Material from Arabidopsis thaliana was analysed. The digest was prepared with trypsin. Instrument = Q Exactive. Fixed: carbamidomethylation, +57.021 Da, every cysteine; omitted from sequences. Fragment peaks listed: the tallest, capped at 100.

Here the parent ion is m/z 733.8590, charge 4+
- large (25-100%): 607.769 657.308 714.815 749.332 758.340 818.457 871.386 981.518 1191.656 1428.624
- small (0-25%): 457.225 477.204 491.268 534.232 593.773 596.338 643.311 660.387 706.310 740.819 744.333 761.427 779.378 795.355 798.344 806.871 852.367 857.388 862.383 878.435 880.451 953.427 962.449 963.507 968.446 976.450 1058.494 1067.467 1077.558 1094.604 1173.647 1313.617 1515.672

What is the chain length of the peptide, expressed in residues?
26 residues.

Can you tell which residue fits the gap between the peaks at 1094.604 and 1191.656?
The interval measures 97.052 and matches proline (P), residue mass 97.053.

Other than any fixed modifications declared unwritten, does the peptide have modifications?
Negative.

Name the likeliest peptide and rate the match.
ARNDNSHGTNFVDSPEPIYGTQFLPR
Match confidence: 99%

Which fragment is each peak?
b4+ (457.225); b9++ (477.204); y8++ (491.268); b10++ (534.232); y10++ (596.338); b11++ (607.769); b12++ (657.308); y5+ (660.387); b13-NH3++ (706.310); b13++ (714.815); b14-H2O++ (749.332); b14++ (758.340); y6+ (761.427); b7+ (795.355); b15-NH3++ (798.344); b15++ (806.871); y7+ (818.457); b8+ (852.367); b16-H2O++ (862.383); b16++ (871.386); b9+ (953.427); y8-H2O+ (963.507); b18++ (976.450); y8+ (981.518); b10+ (1067.467); y9-NH3+ (1077.558); y9+ (1094.604); y10-H2O+ (1173.647); y10+ (1191.656); b12+ (1313.617); b13+ (1428.624); b14+ (1515.672)

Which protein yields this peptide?
Assimilatory sulfite reductase (ferredoxin), chloroplastic (SIR, Q9LZ66), residues 259 to 284 (shared; other genes: 1).

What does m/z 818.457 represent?
m/z 818.457 is assigned as y7+, that is, the last 7 residues (GTQFLPR), charge 1+.